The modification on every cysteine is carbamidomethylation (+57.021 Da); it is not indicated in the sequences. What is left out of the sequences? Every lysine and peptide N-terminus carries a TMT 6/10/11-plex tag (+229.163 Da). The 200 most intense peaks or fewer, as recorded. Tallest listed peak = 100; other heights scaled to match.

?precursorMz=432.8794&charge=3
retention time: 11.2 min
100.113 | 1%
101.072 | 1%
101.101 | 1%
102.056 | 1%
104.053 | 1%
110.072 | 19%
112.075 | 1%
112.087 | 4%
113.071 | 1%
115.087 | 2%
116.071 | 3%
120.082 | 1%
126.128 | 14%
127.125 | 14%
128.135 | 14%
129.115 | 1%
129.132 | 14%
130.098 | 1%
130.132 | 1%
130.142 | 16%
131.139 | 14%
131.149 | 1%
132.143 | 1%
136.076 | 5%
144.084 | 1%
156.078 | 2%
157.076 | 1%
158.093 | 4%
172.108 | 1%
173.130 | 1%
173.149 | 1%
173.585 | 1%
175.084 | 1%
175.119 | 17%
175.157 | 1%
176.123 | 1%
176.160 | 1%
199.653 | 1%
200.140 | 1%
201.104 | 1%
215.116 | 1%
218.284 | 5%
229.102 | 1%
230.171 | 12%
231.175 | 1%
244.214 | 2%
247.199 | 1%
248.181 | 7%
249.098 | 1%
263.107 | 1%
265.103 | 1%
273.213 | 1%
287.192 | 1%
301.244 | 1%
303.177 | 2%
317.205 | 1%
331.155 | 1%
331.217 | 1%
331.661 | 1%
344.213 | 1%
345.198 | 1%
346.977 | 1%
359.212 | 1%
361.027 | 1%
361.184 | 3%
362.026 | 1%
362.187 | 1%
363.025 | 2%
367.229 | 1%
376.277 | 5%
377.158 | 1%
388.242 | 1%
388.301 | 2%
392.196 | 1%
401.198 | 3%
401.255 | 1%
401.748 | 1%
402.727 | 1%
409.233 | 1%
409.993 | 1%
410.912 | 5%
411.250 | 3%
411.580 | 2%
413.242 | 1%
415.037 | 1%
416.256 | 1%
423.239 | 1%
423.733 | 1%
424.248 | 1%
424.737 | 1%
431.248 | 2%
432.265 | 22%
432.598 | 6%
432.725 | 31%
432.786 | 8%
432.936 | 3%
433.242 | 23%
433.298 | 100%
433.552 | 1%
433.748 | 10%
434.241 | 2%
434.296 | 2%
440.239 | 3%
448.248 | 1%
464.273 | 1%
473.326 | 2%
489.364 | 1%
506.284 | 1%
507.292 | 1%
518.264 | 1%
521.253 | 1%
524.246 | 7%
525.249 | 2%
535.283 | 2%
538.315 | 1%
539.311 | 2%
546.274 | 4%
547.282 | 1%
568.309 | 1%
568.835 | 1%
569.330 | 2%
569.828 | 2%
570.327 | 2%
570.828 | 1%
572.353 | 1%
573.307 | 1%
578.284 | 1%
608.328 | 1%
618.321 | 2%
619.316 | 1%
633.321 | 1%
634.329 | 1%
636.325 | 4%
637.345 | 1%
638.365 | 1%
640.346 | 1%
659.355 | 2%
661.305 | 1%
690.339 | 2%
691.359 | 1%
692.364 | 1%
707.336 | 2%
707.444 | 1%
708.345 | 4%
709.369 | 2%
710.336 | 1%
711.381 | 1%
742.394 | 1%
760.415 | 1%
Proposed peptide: SMSTHYGER
P(correct): 0.99
Other candidates: none close
Monoisotopic mass: 1295.6131 Da | Share of listed intensity explained: 33% | Bond coverage: 7 of 8
Peaks accounted for:
102.056: immonium E
104.053: immonium M
110.072: immonium H
112.087: immonium R-NH3
126.128: tag reporter
127.125: tag reporter
128.135: tag reporter
129.115: immonium R
129.132: tag reporter
130.132: tag reporter
130.142: tag reporter
131.139: tag reporter
131.149: tag reporter
132.143: tag reporter iso1
136.076: immonium Y
158.093: y1-NH3
175.119: y1
176.123: y1 iso1
230.171: intact tag
231.175: intact tag iso1
317.205: b1
331.155: y5^2
361.184: y3
362.187: y3 iso1
448.248: b2
524.246: y4
525.249: y4 iso1
535.283: b3
608.328: a4
618.321: b4-H2O
636.325: b4
661.305: y5

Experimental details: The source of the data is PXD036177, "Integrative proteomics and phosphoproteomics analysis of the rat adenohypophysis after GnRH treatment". Origin (species): Rattus norvegicus. Proteins were cut into peptides with trypsin. Instrument: Q Exactive HF, HCD.